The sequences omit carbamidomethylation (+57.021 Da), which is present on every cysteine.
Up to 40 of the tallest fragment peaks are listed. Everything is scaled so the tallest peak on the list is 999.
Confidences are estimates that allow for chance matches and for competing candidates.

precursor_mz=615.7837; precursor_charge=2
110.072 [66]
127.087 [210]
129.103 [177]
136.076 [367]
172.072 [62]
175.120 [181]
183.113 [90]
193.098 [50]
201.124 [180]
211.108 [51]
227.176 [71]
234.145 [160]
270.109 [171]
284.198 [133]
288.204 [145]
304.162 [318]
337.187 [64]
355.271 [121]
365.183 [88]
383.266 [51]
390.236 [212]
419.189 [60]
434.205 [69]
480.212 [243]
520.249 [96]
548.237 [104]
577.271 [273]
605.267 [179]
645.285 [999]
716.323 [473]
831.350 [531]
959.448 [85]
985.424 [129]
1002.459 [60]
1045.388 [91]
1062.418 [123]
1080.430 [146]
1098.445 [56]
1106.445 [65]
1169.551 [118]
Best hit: EVK[Carbamyl]DAPEDER [high, 90%]
Molecular formula: C49H79N15O22
Calculated monoisotopic mass: 1229.5524 Da
Mass error: +0.4 ppm
Share of listed intensity explained: 45%
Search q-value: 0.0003
Precursor neutral mass: 1229.553 Da
Order taken from the database: E1-V2
Assignments: 175.120 = y1; 201.124 = a2; 211.108 = b2-H2O; 304.162 = y2; 419.189 = y3; 548.237 = y4; 645.285 = y5; 716.323 = y6; 831.350 = y7; 985.424 = y8-NH3; 1002.459 = y8

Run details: Species of origin: Enterobacter cloacae. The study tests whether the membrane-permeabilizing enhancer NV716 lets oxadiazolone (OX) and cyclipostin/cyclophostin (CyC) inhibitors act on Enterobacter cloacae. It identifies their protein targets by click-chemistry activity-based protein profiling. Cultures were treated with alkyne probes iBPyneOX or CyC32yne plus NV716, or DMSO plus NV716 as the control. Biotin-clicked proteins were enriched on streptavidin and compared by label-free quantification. Conditions of this sample: strain: ATCC 23355; material: cell lysate; extract: streptavidin enrichment of click-labelled proteins. Digestion enzyme: trypsin. Spectrometer: Q Exactive Plus. Where isotope peaks gave a fragment's charge, it was converted to its singly charged m/z.